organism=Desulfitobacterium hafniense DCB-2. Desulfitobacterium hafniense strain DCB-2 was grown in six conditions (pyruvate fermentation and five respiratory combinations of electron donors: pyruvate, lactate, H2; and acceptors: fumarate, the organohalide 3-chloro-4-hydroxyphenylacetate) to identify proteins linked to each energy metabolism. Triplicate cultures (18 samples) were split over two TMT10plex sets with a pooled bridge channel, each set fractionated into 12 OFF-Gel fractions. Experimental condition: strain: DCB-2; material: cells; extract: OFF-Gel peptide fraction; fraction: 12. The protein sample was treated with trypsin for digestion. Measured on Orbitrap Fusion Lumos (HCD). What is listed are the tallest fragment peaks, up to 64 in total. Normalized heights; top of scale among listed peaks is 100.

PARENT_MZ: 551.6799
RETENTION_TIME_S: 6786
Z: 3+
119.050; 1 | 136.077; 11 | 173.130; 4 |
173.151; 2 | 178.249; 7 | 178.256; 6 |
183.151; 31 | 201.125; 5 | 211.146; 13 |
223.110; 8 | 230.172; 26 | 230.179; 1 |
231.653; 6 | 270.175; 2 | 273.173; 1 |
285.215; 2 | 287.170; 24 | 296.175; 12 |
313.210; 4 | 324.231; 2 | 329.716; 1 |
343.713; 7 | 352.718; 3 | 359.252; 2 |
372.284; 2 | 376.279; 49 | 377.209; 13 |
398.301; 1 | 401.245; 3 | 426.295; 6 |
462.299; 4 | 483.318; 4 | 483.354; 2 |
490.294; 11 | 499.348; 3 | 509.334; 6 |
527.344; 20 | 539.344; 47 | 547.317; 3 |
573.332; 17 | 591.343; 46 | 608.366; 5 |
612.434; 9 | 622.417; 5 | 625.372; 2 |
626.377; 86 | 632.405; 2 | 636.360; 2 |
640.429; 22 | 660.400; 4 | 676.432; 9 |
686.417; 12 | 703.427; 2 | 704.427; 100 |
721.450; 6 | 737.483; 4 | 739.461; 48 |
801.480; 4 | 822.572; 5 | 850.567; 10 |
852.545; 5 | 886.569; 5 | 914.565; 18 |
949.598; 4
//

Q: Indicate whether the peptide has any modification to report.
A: Yes. What should be reported: a TMT 6/10/11-plex tag on the N-terminus, oxidation on M1 and a TMT 6/10/11-plex tag on K10.

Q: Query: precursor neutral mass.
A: 1652.018 Da [(m/z − 1.00728) × 3].

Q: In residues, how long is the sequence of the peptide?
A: Residues: 10.

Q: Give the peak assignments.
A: 376.279 is y1 +K(tmt); 539.344 is y2 +Y; 270.175 is y2^2; 626.377 is y3 +S; 739.461 is y4 +L; 852.545 is y5 +I; 949.598 is y6 +P; 377.209 is b1 +(tmt)-M(ox); 490.294 is b2 +I; 591.343 is b3 +T; 704.427 is b4 +L; 801.480 is b5 +P; 914.565 is b6 +I; 359.252 is y1-NH3; 608.366 is y3-H2O; 721.450 is y4-H2O; 426.295 is b2-CH4SO; 527.344 is b3-CH4SO; 573.332 is b3-H2O; 640.429 is b4-CH4SO; 686.417 is b4-H2O; 737.483 is b5-CH4SO; 850.567 is b6-CH4SO; 462.299 is a2; 676.432 is a4; 886.569 is a6; 173.130 is internal LS-CO; 183.151 is internal LP-CO; 201.125 is internal LS; 211.146 is internal LP; 324.231 is internal LPI; 136.077 is Y immonium; 230.172 is tag ion

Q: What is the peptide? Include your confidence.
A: (tmt)-M(ox)ITLPILSYK(tmt) (firm, 99%)

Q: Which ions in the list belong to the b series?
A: b1, b2, b3, b4, b5 and b6.

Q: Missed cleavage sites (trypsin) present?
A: There are none.

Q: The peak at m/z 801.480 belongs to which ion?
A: m/z 801.480 corresponds to b5, i.e. the first 5 residues (MITLP), charge 1+.

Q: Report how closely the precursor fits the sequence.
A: A theoretical m/z of 551.6736 puts the error at +11.5 ppm.